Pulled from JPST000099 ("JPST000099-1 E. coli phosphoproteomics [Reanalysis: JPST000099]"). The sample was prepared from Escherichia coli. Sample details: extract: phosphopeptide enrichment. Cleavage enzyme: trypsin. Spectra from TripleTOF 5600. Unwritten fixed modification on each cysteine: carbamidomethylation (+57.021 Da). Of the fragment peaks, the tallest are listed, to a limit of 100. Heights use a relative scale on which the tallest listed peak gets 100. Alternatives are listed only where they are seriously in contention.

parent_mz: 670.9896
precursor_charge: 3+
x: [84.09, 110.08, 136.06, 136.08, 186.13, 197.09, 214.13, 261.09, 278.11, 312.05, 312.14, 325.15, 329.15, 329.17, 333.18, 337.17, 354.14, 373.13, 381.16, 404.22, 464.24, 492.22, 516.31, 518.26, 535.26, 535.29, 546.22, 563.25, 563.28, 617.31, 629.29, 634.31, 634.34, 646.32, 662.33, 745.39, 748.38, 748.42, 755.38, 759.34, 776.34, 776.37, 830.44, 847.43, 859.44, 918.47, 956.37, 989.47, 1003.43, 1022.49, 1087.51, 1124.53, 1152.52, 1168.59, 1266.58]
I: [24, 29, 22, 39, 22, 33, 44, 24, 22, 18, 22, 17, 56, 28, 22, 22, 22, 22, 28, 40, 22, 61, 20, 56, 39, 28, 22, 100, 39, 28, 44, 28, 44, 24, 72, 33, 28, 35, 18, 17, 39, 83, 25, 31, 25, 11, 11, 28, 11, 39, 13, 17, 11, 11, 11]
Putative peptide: RGDYAVNVNYNVQNAGEK 99%
Formula: C85H131N27O30
Matched intensity: 49%
Bond coverage: 13 of 17
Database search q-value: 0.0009
From protein: Membrane protein insertase YidC (yidC, P65625)
Location: 169-186
Species: Escherichia coli
Precursor neutral mass: 2009.947 Da
Order taken from the database: R1-G2, V8-N9, G16-K18
Ion assignments:
- y3+, 333.18
- y4+, 404.22
- y5+, 518.26
- y6+, 646.32
- y7+, 745.39
- y8+, 859.44
- y9+, 1022.49
- b2+, 214.13
- b3+, 329.15
- b4+, 492.22
- b5+, 563.25
- b6+, 662.33
- b7+, 776.37
- b9+, 989.47
- b11+, 1266.58
- y6-NH3+, 629.29
- b5-NH3+, 546.22
- b7-NH3+, 759.34
- a7+, 748.38
- internal-NY, 278.11